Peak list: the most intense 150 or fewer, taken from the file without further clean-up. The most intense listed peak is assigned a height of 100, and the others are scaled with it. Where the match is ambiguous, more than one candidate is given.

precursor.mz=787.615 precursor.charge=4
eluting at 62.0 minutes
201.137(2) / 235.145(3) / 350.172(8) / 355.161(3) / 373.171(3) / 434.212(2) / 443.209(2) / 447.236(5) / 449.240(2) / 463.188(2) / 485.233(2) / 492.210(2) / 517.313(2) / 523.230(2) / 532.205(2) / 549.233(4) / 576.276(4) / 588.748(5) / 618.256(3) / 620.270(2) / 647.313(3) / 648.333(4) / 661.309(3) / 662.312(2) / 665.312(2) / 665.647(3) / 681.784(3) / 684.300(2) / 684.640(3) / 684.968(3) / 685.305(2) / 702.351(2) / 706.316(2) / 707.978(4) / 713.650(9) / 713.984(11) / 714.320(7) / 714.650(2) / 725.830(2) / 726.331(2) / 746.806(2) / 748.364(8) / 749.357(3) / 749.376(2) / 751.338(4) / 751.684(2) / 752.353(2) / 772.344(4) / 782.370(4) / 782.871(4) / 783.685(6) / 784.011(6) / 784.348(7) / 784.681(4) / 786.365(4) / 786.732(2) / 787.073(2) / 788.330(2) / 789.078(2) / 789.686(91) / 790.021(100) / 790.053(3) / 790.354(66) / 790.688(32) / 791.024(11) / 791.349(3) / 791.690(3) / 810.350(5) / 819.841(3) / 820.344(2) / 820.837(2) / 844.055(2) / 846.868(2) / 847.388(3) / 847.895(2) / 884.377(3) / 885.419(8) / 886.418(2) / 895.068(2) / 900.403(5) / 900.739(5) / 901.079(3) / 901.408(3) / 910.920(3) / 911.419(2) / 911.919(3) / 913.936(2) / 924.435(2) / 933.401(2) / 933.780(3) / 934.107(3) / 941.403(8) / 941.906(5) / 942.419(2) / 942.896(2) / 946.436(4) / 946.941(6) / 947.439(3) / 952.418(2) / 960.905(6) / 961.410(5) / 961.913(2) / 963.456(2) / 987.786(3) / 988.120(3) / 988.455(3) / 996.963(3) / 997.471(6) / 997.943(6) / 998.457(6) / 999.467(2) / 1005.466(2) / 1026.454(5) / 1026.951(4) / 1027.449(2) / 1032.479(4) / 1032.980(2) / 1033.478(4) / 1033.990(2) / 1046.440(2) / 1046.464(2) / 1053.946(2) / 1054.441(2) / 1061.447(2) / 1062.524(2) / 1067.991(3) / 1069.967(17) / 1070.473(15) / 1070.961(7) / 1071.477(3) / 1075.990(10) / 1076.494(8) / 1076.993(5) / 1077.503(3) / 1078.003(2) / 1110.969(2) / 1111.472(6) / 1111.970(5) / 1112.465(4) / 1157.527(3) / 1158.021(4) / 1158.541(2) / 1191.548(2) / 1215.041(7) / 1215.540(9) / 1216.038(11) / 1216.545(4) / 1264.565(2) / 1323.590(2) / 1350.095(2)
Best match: SVYVGNVDYSATAQELENHFHGC(+57.02)GSIHR
Match confidence: 99%
Mods: carbamidomethylation on C23 | Theoretical neutral mass: 3146.4264 Da | Explained intensity: 20% | Cleavages seen: 14 of 27
Identified fragments:
661.309,y11^2
725.830,y12^2
782.370,y13^2
910.920,y15^2
946.436,y16^2
996.963,y17^2
1032.479,y18^2
1075.990,y19^2
1157.527,y20^2
1215.041,y21^2
810.350,y21^3
1264.565,y22^2
1350.095,y24^2
900.403,y24^3
987.786,y26^3
350.172,b3
449.240,b4
997.471,b9
702.351,b7-NH3
726.331,y12^2 13C
782.871,y13^2 13C
900.739,y24^3 13C
901.079,y24^3 13C2
901.408,y24^3 13C3
911.419,y15^2 13C
911.919,y15^2 13C2
946.941,y16^2 13C
947.439,y16^2 13C2
988.120,y26^3 13C
988.455,y26^3 13C2
1032.980,y18^2 13C
1033.478,y18^2 13C2
1076.494,y19^2 13C
1076.993,y19^2 13C2
1077.503,y19^2 13C3
1158.021,y20^2 13C
1215.540,y21^2 13C
1216.038,y21^2 13C2
1216.545,y21^2 13C3

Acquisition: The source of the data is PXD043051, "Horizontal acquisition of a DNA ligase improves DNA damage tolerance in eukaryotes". The sample comes from Adineta vaga. Sample details: material: whole animal soluble protein extract. The proteins were cleaved with trypsin. Instrument = timsTOF Pro.